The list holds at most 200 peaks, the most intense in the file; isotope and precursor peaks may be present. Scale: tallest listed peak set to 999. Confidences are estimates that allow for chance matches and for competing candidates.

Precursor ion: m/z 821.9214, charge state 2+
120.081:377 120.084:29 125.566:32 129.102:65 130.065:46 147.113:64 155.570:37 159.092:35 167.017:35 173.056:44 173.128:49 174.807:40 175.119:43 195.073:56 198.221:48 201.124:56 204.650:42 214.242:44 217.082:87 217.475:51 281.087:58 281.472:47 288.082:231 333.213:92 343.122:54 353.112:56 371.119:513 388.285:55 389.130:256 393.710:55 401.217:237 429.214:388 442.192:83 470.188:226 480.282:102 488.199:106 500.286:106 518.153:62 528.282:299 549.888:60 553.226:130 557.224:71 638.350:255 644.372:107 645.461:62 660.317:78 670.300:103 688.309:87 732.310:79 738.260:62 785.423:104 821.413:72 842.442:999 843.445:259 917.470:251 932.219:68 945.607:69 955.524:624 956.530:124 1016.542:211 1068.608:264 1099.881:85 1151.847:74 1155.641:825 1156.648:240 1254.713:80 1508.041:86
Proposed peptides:
#1 N(+0.98)GDTVSLIGFGTFSVK | 0.99
Formula: C74H115N17O25 | Calculated monoisotopic mass: 1641.8250 Da | Precursor error: +2.0 ppm | Backbone bonds with an ion: 12 of 15 | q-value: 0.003 | Protein: DNA-binding protein HU (THSYN_17760, A0A2K8UAP5) | Organism: Candidatus Thiodictyon | Measured neutral mass: 1641.828 Da | Residues whose order the peaks leave open: N1-G2, G11-T12, S14-V15
Fragment matches: 120.08 [Imm-F], 129.10 [y1-H2O], 147.11 [y1], 173.06 [b2], 173.13 [TV-CO internal], 201.12 [TV internal], 217.08 [DT internal], 288.08 [b3], 333.21 [y3], 371.12 [b4-H2O], 389.13 [b4], 470.19 [b5-H2O], 480.28 [y4], 488.20 [b5], 557.22 [b6-H2O], 638.35 [y6], 660.32 [a7], 670.30 [b7-H2O], 688.31 [b7], 785.42 [y7], 842.44 [y8], 843.45 [y8 isotope], 955.52 [y9], 956.53 [y9 isotope], 1068.61 [y10], 1155.64 [y11], 1156.65 [y11 isotope], 1254.71 [y12]

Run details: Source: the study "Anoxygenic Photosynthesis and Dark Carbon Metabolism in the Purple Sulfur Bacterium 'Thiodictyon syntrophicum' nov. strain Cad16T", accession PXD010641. The sample is from Candidatus Thiodictyon syntrophicum str. Cad16. Sample conditions: strain: Cad16T; genome: GCA_002813775.1; material: cells from in situ dialysis bag culture; medium: autotrophic Pfennig's medium II; setting: Lake Cadagno chemocline, in situ. enzyme=trypsin. For these measurements the instrument was Q Exactive and fragmentation was done by HCD.